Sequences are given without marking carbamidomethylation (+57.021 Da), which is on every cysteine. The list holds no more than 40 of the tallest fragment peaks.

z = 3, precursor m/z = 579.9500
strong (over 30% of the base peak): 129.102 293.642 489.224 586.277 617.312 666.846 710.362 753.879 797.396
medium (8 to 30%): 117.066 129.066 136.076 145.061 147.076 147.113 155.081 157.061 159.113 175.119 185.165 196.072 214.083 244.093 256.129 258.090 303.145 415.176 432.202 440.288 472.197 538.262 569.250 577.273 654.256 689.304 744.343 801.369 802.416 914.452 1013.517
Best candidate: GSSSSVYRLGSAPGPCR (99%)
Modifications: only the fixed ones | Formula: C71H116N24O25S | Theoretical neutral mass: 1736.8264 Da | Precursor mass error: +1.0 ppm | Intensity explained: 71% | Precursor neutral mass: 1736.828 Da | Residues whose order the peaks leave open: G1-S2, Y7-R8, S11-A12, P15-C16
Fragment ions: 117.066 = a2, 136.076 = Y immonium, 145.061 = b2, 155.081 = internal PG, 175.119 = y1, 214.083 = b3-H2O, 256.129 = internal SAP, 258.090 = internal PC, 293.642 = y5++, 415.176 = y3-NH3, 432.202 = y3, 472.197 = y4-NH3, 489.224 = y4, 569.250 = y5-NH3, 586.277 = y5, 617.312 = y11++, 666.846 = y12++, 710.362 = y13++, 744.343 = y7, 753.879 = y14++, 797.396 = y15++, 801.369 = y8, 914.452 = y9

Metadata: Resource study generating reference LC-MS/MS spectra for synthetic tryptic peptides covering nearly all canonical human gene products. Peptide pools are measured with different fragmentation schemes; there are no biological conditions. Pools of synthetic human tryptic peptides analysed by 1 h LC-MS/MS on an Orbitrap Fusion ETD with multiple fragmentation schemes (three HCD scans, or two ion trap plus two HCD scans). Sample details: run type: standard. Fragment ions were generated by HCD. Sample: chemically synthesised peptides.